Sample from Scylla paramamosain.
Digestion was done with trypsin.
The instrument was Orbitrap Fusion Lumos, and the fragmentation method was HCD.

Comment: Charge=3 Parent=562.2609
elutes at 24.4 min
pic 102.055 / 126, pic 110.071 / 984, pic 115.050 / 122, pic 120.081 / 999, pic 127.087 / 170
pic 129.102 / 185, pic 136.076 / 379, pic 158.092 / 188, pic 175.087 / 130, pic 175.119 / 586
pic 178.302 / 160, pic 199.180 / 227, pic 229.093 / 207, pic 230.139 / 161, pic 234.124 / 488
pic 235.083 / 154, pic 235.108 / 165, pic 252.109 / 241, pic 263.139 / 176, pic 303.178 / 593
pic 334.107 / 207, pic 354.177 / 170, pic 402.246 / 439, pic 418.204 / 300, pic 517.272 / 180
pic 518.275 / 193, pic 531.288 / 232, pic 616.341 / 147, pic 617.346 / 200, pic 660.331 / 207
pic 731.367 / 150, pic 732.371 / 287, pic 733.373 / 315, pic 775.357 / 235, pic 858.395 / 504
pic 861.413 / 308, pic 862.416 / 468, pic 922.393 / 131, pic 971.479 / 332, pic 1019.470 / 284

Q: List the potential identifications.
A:
  GGNAVNHLM(ox)DELDAGR (secure)

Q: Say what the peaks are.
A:
| m/z | ion |
|---|---|
| 102.055 | immonium E |
| 110.071 | immonium H |
| 115.050 | b2 |
| 158.092 | y1-NH3 |
| 175.119 | y1 |
| 229.093 | b3 |
| 303.178 | y3 |
| 418.204 | y4 |
| 531.288 | y5 |
| 660.331 | y6 |
| 775.357 | y7 |
| 858.395 | y8-CH4SO |
| 922.393 | y8 |
| 971.479 | y9-CH4SO |

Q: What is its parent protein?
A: Tyrosinase copper-binding domain-containing protein (O3P69_004988, A0AAW0UDF1), residues 65 to 80; it is shared, with other genes numbering 3.